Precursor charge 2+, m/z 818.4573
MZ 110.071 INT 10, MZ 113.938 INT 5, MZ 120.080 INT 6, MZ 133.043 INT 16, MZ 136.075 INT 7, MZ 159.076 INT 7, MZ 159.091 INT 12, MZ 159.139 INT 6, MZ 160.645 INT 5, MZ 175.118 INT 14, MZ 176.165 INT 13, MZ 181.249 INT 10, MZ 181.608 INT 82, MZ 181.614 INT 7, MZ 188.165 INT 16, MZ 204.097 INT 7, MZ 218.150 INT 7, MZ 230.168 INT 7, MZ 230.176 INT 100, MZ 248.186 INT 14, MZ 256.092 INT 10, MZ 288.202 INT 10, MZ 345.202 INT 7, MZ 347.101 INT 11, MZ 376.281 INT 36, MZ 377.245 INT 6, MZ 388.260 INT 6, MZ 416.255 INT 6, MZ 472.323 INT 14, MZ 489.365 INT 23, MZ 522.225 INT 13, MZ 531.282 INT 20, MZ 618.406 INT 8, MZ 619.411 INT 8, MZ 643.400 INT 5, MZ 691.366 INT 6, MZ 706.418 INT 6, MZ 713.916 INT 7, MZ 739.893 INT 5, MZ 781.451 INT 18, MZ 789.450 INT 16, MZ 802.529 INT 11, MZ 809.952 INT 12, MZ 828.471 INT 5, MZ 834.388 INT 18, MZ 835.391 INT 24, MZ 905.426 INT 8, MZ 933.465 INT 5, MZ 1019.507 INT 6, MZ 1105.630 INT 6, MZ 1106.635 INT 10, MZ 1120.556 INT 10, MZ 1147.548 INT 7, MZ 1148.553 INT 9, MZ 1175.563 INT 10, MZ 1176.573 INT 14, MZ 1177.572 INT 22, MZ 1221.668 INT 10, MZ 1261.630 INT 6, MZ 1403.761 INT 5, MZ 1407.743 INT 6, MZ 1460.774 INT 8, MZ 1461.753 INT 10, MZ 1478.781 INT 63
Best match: [+229.1629]-WDSTDALELK[+229.1629]
Probability correct: 99%
Other possibilities: none
Modifications: a TMT 6/10/11-plex tag on the N-terminus and a TMT 6/10/11-plex tag on K10
Theoretical neutral mass: 1634.8921 Da
Error: +4.8 ppm
Share of listed intensity explained: 21%
Bond coverage: 7 of 9
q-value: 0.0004
Precursor neutral mass: 1634.900 Da
Cleavage: one end was not made by the enzyme
Residues whose order the peaks leave open: S3-D5
Peak labels: 376.28 is y1 | 489.37 is y2 | 531.28 is b2 | 834.39 is b5 | 159.09 is imm(W) | 809.95 is parent-NH3(2+) | 802.53 is y5 | 1148.55 is b8 M+1 | 905.43 is b6 | 618.41 is y3 | 1147.55 is b8 | 388.26 is a1 | 416.26 is b1 | 1105.63 is y8

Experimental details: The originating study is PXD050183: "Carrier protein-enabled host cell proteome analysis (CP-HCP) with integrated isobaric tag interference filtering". organism=Escherichia coli. The sample: strain: DH5-alpha; material: cell lysate digest; medium: LB broth. Enzyme: trypsin. The measurements used Orbitrap Fusion as the mass spectrometer and HCD for fragmentation.